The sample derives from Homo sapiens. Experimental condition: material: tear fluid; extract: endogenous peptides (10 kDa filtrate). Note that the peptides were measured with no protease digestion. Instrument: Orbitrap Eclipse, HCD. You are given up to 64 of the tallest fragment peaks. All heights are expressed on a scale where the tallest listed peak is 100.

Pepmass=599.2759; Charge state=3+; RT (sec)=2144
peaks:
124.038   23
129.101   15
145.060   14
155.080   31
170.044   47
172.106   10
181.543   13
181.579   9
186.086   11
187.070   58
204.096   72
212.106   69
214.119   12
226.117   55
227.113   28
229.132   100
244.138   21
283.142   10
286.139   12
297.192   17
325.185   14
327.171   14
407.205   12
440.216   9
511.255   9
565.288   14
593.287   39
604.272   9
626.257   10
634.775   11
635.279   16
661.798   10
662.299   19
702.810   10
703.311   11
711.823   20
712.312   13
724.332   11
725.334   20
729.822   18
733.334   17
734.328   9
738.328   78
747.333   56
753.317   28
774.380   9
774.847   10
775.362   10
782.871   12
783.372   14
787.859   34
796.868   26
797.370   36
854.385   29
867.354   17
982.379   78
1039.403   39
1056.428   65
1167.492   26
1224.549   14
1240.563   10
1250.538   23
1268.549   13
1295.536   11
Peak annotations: 204.096 (y2), 244.138 (b2), 407.205 (b3), 593.287 (b4), 753.317 (b5), 867.354 (b6), 982.379 (b7), 1039.403 (b8), 1167.492 (b9), 1268.549 (b10), 634.775 (b10^2), 711.823 (b12^2), 747.333 (b13^2), 796.868 (b14^2), 186.086 (y2-H2O), 187.070 (y2-NH3), 286.139 (y3-NH3), 511.255 (y6-NH3), 227.113 (b2-NH3), 1250.538 (b10-H2O), 626.257 (b10-NH3^2), 702.810 (b12-H2O^2), 703.311 (b12-NH3^2), 738.328 (b13-H2O^2), 787.859 (b14-H2O^2), 565.288 (a4), 155.080 (PG internal), 214.119 (VN internal), 226.117 (PGA internal), 325.185 (PGAV internal), 635.279 (b10^2 M+1), 797.370 (b14^2 M+1)
Likeliest peptide: SRYWC[Carbamidomethyl]NDGKTPGAVNA
ID confidence: very strong, 99%
Modifications: carbamidomethylation on C5
Molecular formula: C76H114N24O25S
Calculated monoisotopic mass: 1794.8108 Da
Bonds covered: 12 of 15
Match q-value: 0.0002
Protein's organism: Homo sapiens
Neutral mass: 1794.806 Da